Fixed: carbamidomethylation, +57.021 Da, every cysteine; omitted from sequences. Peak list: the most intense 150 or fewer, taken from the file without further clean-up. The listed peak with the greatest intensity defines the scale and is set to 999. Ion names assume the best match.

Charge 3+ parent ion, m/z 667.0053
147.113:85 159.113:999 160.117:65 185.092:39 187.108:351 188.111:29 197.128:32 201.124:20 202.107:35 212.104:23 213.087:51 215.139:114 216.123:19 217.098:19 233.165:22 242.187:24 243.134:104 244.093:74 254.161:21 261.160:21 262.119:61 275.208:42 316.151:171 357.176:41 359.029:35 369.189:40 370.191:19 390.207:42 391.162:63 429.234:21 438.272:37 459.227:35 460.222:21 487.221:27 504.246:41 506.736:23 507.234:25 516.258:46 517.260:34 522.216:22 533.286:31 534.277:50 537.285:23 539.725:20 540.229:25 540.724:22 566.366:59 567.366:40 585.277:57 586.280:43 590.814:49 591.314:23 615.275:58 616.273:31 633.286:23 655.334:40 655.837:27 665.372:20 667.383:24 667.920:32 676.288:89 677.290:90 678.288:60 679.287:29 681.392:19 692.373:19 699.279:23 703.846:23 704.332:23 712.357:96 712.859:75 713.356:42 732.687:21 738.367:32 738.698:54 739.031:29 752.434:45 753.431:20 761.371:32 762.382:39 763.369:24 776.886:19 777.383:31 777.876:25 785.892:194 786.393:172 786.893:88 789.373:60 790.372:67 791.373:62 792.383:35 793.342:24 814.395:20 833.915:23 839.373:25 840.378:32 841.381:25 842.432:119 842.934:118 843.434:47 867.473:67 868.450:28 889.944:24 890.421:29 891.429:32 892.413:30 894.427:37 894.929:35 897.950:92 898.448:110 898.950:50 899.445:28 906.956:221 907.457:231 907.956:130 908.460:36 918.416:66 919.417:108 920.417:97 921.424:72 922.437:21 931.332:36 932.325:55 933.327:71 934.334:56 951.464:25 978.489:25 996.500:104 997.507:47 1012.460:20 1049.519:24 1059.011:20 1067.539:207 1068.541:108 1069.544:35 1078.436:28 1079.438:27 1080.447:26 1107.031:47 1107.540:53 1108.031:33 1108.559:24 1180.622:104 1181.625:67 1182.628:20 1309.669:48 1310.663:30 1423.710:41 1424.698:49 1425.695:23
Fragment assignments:
147.113  y1 +K
275.208  y2 +K
438.272  y3 +Y
566.366  y4 +K
681.392  y5 +D
752.434  y6 +A
996.500  y8 +ED
1067.539  y9 +A
534.277  y9++
1180.622  y10 +L
590.814  y10++
1309.669  y11 +E
655.334  y11++
1423.710  y12 +N
712.357  y12++
785.892  y13++ +F
842.432  y14++ +L
906.956  y15++ +E
187.108  b2 +SV
316.151  b3 +E
429.234  b4 +L
978.489  y8-H2O
1049.519  y9-H2O
703.846  y12-NH3++
776.886  y13-H2O++
777.383  y13-NH3++
833.915  y14-NH3++
897.950  y15-H2O++
898.448  y15-NH3++
159.113  a2
215.139  int(EL-CO)
233.165  int(LF-CO)
243.134  int(EL)
244.093  int(NE)
261.160  int(LF)
262.119  int(FN)
357.176  int(NEL)
391.162  int(FNE)
504.246  int(ELFN)
160.117  a2 isotope
188.111  b2 isotope
567.366  y4 isotope
591.314  y10++ isotope
655.837  y11++ isotope
712.859  y12++ isotope
713.356  y12++ 2nd isotope
753.431  y6 isotope
786.393  y13++ isotope
786.893  y13++ 2nd isotope
842.934  y14++ isotope
843.434  y14++ 2nd isotope
898.950  y15-NH3++ isotope
899.445  y15-NH3++ 2nd isotope
907.457  y15++ isotope
907.956  y15++ 2nd isotope
908.460  y15++ 3rd isotope
997.507  y8 isotope
1068.541  y9 isotope
1069.544  y9 2nd isotope
1181.625  y10 isotope
1182.628  y10 2nd isotope
1310.663  y11 isotope
Candidate sequences:
- SVELFNELAEDADKYKK - confident
Modified residues: none
Elemental formula: C89H139N21O31
Calculated mass: 1997.9946 Da
Intensity explained: 63%
Bond coverage: 14 of 16
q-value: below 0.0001
Source protein: Heat shock protein 90 (HSP2, D7FJU9)
Species: Ectocarpus siliculosus
Measured neutral mass: 1997.994 Da

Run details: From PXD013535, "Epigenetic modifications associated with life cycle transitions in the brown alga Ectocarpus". In terms of species, the sample is from Ectocarpus siliculosus. Recorded for this sample: strain: Ec32; material: histones from isolated nuclei; extract: acid-extracted histones, SDS-PAGE gel band, protease digest. The digesting enzyme was trypsin. Precursors were fragmented using HCD; instrument: Q Exactive HF-X.